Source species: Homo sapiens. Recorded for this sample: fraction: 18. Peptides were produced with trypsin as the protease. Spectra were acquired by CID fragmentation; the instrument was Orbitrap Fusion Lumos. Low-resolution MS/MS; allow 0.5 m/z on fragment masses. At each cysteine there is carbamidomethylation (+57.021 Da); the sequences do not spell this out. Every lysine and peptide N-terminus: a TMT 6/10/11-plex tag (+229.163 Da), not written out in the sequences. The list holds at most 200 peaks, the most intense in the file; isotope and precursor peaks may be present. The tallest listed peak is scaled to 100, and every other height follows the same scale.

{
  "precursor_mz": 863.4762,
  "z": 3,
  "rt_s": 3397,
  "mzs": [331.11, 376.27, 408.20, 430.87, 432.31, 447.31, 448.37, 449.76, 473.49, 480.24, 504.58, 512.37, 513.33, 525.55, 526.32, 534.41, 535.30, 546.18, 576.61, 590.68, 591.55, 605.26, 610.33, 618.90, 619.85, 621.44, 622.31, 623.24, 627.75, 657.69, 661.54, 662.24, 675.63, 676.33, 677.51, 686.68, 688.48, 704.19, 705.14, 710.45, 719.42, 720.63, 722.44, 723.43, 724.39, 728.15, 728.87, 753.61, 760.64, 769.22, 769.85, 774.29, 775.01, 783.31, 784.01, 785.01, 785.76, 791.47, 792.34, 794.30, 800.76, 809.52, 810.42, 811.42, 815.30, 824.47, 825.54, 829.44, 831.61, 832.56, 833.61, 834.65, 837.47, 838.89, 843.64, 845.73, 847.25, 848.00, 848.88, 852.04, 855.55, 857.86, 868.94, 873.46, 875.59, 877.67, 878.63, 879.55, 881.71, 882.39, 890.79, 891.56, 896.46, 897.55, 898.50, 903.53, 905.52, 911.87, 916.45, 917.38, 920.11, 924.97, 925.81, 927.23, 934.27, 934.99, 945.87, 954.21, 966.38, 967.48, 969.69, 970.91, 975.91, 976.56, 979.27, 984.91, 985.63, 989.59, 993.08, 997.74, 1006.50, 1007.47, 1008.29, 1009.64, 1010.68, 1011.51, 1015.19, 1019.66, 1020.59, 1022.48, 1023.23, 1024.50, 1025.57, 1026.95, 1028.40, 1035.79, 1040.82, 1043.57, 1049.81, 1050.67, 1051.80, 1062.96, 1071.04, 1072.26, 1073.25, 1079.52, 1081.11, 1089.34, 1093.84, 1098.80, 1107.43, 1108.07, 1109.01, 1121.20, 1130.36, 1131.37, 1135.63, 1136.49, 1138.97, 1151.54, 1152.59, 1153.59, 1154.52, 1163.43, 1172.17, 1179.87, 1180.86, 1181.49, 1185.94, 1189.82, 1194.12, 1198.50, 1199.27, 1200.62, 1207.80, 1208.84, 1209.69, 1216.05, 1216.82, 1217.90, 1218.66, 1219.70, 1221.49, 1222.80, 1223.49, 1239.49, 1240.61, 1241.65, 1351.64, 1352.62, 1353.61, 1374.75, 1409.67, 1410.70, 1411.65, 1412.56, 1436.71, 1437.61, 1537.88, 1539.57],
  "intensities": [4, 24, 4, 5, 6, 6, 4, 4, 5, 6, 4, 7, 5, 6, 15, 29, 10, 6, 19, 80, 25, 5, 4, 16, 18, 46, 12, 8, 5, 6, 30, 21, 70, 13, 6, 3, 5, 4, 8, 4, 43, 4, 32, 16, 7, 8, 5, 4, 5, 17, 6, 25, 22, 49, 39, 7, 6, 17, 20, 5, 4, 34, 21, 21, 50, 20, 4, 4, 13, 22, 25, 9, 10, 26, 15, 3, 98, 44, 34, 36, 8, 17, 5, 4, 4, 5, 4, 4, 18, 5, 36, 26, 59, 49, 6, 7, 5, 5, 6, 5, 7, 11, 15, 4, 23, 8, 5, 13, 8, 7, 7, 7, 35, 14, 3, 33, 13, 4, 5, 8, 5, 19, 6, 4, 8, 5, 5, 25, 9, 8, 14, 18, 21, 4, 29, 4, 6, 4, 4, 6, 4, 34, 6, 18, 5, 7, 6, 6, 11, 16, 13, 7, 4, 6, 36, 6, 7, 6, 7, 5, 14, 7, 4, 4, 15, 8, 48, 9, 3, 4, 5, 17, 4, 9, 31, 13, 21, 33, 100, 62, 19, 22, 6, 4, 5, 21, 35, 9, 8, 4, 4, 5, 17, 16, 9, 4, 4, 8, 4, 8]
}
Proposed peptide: TTNKFEGLSQQSSTSSAK, 99%
Mods: only the fixed ones
Intensity explained: 32%
Protein match: Arf-GAP with SH3 domain, ANK repeat and PH domain-containing protein 1 (ASAP1, Q9ULH1)
Taxon: Homo sapiens
Neutral mass: 2587.407 Da
Order not shown by the fragments: T1-T2, N3-K4
Peaks accounted for:
376.27 → y1
432.31 → b2
447.31 → y2
534.41 → y3
535.30 → y3 iso1
590.68 → b6++
618.90 → b7++
621.44 → y4
622.31 → y4 iso1
675.63 → b8++
722.44 → y5
723.43 → y5 iso1
783.31 → b10++
791.47 → y6-H2O
809.52 → y6
810.42 → y6 iso1
843.64 → y14++
847.25 → b11++
857.86 → precursor-H2O+++
881.71 → b12-H2O++
890.79 → b12++
896.46 → y7
903.53 → b4
934.27 → b13++
984.91 → b14++
1024.50 → y8
1028.40 → b15++
1050.67 → b5
1051.80 → b5 iso1
1107.43 → b17++
1152.59 → y9
1153.59 → y9 iso1
1179.87 → b6
1219.70 → b7-NH3
1239.49 → y10
1409.67 → y12
1410.70 → y12 iso1